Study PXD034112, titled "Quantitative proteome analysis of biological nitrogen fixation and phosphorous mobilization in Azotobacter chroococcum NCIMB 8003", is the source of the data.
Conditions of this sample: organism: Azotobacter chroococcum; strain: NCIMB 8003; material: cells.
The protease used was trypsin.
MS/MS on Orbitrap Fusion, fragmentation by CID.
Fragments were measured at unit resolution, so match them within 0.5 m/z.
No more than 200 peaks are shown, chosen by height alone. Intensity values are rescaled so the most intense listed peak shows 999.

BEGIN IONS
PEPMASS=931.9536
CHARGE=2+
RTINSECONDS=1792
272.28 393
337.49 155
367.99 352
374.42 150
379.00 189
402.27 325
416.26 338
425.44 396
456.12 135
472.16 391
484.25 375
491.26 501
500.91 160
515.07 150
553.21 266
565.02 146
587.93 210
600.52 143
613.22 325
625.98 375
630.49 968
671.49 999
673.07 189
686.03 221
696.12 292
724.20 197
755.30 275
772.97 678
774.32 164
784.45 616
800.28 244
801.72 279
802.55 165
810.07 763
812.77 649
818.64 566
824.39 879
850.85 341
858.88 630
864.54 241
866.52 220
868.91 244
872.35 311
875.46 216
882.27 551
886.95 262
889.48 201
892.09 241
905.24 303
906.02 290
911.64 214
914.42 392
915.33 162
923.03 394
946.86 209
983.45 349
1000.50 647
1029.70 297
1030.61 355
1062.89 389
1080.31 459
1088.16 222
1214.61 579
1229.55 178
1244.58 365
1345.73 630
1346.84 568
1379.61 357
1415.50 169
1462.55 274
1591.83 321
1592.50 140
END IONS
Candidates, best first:
1) SQSQSTEDTDLAKAEPR, probability 99%
Molecular formula: C74H123N23O33
Theoretical neutral mass: 1861.8654 Da
Bond coverage: 10 of 16
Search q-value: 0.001
Precursor neutral mass: 1861.893 Da
Peaks accounted for:
y6 671.49
y15 2+ 824.39
y9 1000.50
y12 1345.73
y7 784.45
y12 isotope 1346.84
precursor-H2O 2+ 923.03
y2 272.28
y4 472.16
y11 1244.58
b15 1591.83
b14 1462.55
y9 2+ 500.91
y5 600.52